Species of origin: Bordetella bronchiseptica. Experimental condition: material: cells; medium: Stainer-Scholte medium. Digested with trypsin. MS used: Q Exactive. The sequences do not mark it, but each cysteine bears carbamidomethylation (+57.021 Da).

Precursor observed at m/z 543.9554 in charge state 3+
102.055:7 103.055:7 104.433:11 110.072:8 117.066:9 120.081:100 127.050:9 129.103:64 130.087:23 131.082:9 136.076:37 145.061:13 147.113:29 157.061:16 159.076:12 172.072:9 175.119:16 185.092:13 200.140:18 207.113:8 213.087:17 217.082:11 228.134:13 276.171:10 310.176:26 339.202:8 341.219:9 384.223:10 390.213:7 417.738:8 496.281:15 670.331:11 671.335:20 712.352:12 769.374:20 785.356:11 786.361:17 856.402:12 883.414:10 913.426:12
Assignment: FKNLLTGSGSESVYK
Posterior probability: 99%
Next best: nothing close
Calculated mass: 1628.8410 Da; Error: +2.1 ppm; Matched intensity: 70%; Cleavages seen: 9 of 14; Source protein: Elongation factor P (efp, Q7WLA9); Species: Bordetella bronchiseptica; Order not fixed by the main ion series: F1-K2, L4-T6, S10-E11, S12-V13
Explained peaks: 147.113 [y(1)], 310.176 [y(2)], 496.281 [y(4)], 712.352 [y(6)], 769.374 [y(7)], 856.402 [y(8)], 913.426 [y(9)], 276.171 [b(2)], 390.213 [b(3)], 129.103 [y(1)-H2O], 130.087 [y(1)-NH3], 117.066 [int GS-CO], 127.050 [int GS-H2O], 131.082 [int TG-CO], 145.061 [int GS], 159.076 [int TG], 200.140 [int NL-CO], 217.082 [int SE], 228.134 [int NL], 341.219 [int NLL], 102.055 [E immonium], 120.081 [F immonium], 136.076 [Y immonium]